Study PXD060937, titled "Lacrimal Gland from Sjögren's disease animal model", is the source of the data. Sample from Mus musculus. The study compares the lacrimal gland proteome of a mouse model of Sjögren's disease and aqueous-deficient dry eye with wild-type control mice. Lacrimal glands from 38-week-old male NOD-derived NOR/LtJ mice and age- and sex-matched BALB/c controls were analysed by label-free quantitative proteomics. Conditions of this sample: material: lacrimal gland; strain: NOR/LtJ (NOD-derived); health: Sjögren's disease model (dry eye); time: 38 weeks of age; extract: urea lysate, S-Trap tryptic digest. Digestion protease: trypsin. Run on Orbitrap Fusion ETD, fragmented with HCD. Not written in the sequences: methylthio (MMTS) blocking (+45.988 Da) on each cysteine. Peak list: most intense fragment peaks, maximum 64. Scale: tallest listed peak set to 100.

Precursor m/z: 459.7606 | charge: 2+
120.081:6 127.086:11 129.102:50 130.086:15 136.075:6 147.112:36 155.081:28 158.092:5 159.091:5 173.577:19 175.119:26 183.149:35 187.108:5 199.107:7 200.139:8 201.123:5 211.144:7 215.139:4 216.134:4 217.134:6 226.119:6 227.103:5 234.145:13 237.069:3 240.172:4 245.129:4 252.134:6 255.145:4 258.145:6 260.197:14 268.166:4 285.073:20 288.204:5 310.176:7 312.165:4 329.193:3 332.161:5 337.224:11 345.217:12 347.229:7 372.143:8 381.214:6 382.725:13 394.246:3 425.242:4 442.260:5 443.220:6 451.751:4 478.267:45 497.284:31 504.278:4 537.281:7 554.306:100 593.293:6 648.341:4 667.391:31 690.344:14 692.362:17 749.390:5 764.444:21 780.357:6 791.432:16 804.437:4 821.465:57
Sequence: PGPIGPAGPR 99%
Modified residues: none | Molecular formula: C41H67N13O11 | Precursor error: -1.8 ppm | Intensity explained: 47% | Source protein: Collagen alpha-2(I) chain (Col1a2, Q01149) | Position in protein: 483-492 | Organism: Mus musculus | Measured neutral mass: 917.507 Da
Peak annotations: 175.119 -> y1, 329.193 -> y3, 497.284 -> y5, 554.306 -> y6, 667.391 -> y7, 764.444 -> y8, 382.725 -> y8^2+, 821.465 -> y9, 155.081 -> b2, 252.134 -> b3, 158.092 -> y1-17, 255.145 -> y2-17, 312.165 -> y3-17, 537.281 -> y6-17, 804.437 -> y9-17, 127.086 -> a2, 183.149 -> internal PI-28, 211.144 -> internal PI, 226.119 -> internal GPA, 268.166 -> internal GPI